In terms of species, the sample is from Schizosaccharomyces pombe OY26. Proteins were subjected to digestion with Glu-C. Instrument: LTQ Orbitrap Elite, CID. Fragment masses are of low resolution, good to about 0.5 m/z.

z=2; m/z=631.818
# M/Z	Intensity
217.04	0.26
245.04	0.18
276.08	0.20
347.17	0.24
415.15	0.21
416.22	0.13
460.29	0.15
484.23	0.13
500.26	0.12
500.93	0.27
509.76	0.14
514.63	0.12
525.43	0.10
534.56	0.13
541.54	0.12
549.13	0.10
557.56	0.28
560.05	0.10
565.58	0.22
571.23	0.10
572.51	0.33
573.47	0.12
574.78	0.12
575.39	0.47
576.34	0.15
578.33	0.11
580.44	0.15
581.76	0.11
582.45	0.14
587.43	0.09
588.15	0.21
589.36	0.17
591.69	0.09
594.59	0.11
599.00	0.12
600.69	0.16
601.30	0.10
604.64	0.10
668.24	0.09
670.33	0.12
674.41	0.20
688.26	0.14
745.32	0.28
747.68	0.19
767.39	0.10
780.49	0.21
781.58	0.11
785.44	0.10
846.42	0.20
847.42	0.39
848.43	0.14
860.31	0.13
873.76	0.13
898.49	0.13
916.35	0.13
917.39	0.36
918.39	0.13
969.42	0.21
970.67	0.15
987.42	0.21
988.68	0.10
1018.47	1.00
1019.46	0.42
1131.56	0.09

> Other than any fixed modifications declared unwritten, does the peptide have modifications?
No modifications to list.

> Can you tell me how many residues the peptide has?
Its length is 12 residues.

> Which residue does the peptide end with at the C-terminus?
It is glutamate (E).

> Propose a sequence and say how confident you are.
MLTGDAVDIAKE
Confidence: 99%

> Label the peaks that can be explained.
a2+ (217.04) | b2+ (245.04) | y2+ (276.08) | y3+ (347.17) | y4+ (460.29) | b5-H2O+ (500.26) | y10++ (509.76) | b6-H2O+ (571.23) | y5+ (575.39) | y5+ isotope (576.34) | b7-H2O+ (670.33) | y6+ (674.41) | b7+ (688.26) | y7+ (745.32) | y8+ (860.31) | b9-H2O+ (898.49) | b9+ (916.35) | y9+ (917.39) | y9+ isotope (918.39) | b10-H2O+ (969.42) | b10+ (987.42) | y10+ (1018.47) | y10+ isotope (1019.46) | y11+ (1131.56)

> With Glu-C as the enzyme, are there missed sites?
No site was missed.

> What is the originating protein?
Plasma membrane ATPase 1 (pma1, P09627), residues 554 to 565.

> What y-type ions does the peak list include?
y2, y3, y4, y5, y6, y7, y8, y9, y10 and y11.

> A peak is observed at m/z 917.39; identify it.
You are looking at y9+ at m/z 917.39, which corresponds to the last 9 residues (GDAVDIAKE), charge 1+.